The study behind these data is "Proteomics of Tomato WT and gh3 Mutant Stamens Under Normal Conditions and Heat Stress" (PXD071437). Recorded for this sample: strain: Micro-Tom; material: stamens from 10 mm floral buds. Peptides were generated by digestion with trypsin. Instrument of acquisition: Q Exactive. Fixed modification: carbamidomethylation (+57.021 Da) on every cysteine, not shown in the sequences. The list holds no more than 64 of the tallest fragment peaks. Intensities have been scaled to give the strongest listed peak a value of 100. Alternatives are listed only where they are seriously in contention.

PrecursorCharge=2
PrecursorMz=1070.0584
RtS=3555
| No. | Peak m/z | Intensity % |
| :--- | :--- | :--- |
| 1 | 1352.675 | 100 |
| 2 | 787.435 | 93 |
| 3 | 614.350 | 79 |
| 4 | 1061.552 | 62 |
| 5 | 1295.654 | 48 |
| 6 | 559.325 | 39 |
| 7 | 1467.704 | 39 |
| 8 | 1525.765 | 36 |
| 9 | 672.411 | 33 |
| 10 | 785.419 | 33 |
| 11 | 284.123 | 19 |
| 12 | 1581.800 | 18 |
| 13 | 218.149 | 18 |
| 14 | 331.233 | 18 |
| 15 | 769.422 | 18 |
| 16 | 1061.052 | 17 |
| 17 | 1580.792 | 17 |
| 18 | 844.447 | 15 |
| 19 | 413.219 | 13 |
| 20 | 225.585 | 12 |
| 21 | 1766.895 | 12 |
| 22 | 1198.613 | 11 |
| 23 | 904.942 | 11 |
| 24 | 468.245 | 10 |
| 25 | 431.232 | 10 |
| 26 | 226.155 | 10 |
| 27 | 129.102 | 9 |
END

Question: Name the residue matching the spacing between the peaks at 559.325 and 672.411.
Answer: Measured gap 113.086 versus residue mass 113.084: a match to leucine or isoleucine (L/I).

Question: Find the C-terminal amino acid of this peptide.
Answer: K, lysine.

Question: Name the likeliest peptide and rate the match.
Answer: KPFSVIDGPPSSAAGNPGEIAK
Posterior probability: 99%
Other possibilities: none in contention

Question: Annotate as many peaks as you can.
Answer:
218.149	y2 +AK
331.233	y3 +I
614.350	y6 +PGE
785.419	y8 +GN
1198.613	y13
1295.654	y14 +P
1352.675	y15 +G
1467.704	y16 +D
1580.792	y17 +I
1766.895	y19 +SV
226.155	b2 +KP
559.325	b5 +FSV
672.411	b6 +I
787.435	b7 +D
844.447	b8 +G
1525.765	b16
904.942	b19(2+) +PGE
129.102	y1-18
769.422	b7-18
1061.052	precursor-18(2+)
1061.552	precursor-17(2+)
284.123	PGE internal
431.232	PFSV internal
468.245	PGEIA internal
1581.800	y17 M+1